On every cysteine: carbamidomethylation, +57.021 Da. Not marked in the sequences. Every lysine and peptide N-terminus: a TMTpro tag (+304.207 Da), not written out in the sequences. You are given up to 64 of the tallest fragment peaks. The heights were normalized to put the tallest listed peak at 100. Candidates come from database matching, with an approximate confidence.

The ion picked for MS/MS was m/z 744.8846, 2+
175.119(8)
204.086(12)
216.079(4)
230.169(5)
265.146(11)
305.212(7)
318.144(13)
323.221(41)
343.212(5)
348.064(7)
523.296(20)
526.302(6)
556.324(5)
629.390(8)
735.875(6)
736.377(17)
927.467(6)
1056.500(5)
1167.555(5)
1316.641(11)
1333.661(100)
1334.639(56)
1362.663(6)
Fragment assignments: 736.377 [p-NH3++] | 175.119 [y1+] | 735.875 [p-H2O++] | 927.467 [y10+] | 556.324 [y6+] | 1056.500 [y11+] | 343.212 [y3+]
Best hit: QEGGQEAAAPAR (90%)
PTMs: only the fixed ones | Elemental formula: C55[13C]7H102N18[15N]2O22 | Theoretical neutral mass: 1487.7653 Da | Precursor mass error: -7.2 ppm | Explained intensity: 14% | From protein: DNA-binding protein SMUBP-2 (IGHMBP2, P38935) | Position in protein: 680-691 | Taxon: Homo sapiens | Precursor neutral mass: 1487.755 Da | Order not shown by the fragments: G3-E6, P10-A11

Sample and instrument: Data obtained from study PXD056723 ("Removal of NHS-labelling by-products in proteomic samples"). The study covers Homo sapiens and Bos taurus. The study develops a post-labelling treatment to reverse over-labelling of serine, threonine and tyrosine residues by NHS-ester isobaric (TMT) reagents, aiming to improve identification and quantitation. A BSA/casein digest was treated with methanol, ammonium hydroxide, hydroxylamine or methylamine, and TMTpro-labelled Expi293 human cell peptides were quenched with Tris, hydroxylamine or methylamine, then pooled and phospho-enriched to test compatibility with phosphopeptides. Digestion of the proteins employed trypsin. The instrument was Orbitrap Ascend, and the fragmentation method was HCD.